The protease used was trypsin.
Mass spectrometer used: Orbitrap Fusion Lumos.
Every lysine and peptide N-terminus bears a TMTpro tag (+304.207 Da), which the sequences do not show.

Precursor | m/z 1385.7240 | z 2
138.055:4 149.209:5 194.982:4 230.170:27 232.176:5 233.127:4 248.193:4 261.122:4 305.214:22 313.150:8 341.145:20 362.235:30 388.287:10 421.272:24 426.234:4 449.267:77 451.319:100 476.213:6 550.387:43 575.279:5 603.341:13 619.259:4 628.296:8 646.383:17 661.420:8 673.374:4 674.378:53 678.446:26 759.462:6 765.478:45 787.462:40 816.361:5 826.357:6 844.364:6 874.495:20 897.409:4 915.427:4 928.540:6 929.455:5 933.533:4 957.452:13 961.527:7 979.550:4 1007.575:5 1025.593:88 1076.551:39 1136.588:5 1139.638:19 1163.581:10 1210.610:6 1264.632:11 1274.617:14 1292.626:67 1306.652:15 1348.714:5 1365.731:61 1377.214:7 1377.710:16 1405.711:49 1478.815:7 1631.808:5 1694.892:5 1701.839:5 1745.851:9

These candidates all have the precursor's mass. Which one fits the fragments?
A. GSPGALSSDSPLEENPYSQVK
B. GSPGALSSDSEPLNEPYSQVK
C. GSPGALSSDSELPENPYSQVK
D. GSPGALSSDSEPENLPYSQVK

GSPGALSSDSELPENPYSQVK, labeled C. Series b and y, matched ions: 19 for A, 19 for B, 23 for C and 19 for D.

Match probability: 0.99
Marked peaks: {"233.13": "internal PY-28", "261.12": "internal PY", "305.21": "tag ion", "313.15": "internal SPGA", "341.15": "internal PEN", "362.24": "b1", "421.27": "a2", "426.23": "internal PGALS", "449.27": "b2", "451.32": "y1", "476.21": "internal PYSQ", "550.39": "y2", "575.28": "internal PYSQV", "603.34": "b4", "646.38": "a5", "661.42": "y3-17", "674.38": "b5", "678.45": "y3", "759.46": "a6", "765.48": "y4", "787.46": "b6", "874.50": "b7", "928.54": "y5", "933.53": "a8", "961.53": "b8", "1007.58": "y6-18", "1025.59": "y6", "1076.55": "b9", "1139.64": "y7", "1163.58": "b10", "1264.63": "a11", "1274.62": "b11-18", "1292.63": "b11", "1348.71": "y9-17", "1365.73": "y9", "1377.21": "p-17^2+", "1377.71": "a12", "1405.71": "b12", "1478.82": "y10", "1631.81": "b14", "1694.89": "y12", "1745.85": "b15"}